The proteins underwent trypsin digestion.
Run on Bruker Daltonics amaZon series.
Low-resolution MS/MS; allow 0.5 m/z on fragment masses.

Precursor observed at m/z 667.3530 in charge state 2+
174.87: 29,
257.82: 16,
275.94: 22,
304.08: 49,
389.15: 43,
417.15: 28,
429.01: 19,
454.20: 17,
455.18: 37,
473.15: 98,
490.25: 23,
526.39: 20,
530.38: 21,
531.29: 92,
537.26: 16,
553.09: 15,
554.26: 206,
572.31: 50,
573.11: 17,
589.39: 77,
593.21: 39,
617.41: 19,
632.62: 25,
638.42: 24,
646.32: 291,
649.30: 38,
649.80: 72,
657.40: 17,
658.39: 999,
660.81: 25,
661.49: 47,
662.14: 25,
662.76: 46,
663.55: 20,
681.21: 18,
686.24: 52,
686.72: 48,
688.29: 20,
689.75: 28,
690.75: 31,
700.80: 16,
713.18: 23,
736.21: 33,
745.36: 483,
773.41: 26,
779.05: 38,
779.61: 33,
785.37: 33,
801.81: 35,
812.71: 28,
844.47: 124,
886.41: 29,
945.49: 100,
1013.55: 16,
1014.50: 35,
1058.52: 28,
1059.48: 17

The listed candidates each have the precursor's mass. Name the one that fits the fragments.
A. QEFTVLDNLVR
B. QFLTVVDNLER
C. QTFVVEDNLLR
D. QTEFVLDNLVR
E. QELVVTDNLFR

The answer is QFLTVVDNLER, option B.

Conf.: 99%
Fragment annotation:
ion	m/z
p-H2O++	658.39
y6	745.36
y5	646.32
y7	844.47
y8	945.49
b4-NH3 or y8++	473.15
y4	531.29
b5	589.39
b5-NH3	572.31
y2	304.08
b3	389.15
b7-H2O	785.37
y3	417.15
y9	1058.52
b4	490.25
b5-NH3 iso1	573.11
y9 iso1	1059.48
b9-NH3	1013.55